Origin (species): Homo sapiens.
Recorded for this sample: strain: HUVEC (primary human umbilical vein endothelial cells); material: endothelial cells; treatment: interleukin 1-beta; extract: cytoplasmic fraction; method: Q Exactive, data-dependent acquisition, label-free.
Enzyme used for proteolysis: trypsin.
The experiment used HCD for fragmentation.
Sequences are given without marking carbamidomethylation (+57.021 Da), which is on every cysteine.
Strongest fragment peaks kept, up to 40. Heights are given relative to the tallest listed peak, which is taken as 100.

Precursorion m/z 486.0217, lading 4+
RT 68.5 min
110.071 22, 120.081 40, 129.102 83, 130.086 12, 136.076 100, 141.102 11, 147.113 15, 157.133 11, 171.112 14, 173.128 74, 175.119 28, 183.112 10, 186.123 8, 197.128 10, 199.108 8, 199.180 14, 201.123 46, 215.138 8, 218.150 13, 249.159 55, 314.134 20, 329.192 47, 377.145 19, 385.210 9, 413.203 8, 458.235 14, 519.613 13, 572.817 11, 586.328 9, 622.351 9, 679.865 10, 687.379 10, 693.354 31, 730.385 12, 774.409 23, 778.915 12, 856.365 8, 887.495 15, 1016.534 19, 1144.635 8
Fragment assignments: y1 (175.119); y3 (329.192); y4 (458.235); y5 (586.328); y6 (687.379); y7 (774.409); y8 (887.495); y9 (1016.534); y10 (1144.635); y10++ (572.817); y11++ (622.351); y12++ (679.865); y13++ (730.385); y14++ (778.915); y14+++ (519.613); b2 (201.123); b2-H2O (183.112); a2 (173.128); int PT-CO (171.112); int PT (199.108); int PTD (314.134); int PTDV (413.203)
Best hit: ISLAPTDVKELSTKEPGR
Confidence: secure, 99%
Other contenders: -
Modifications: none
Monoisotopic mass: 1940.0579 Da
Mass error: -0.1 ppm
Protein match: Ataxin-2-like protein (ATXN2L, Q8WWM7)
Position in protein: 499-516
Neutral mass: 1940.058 Da
Order not fixed by the main ion series: I1-S2, L3-A4, P16-G17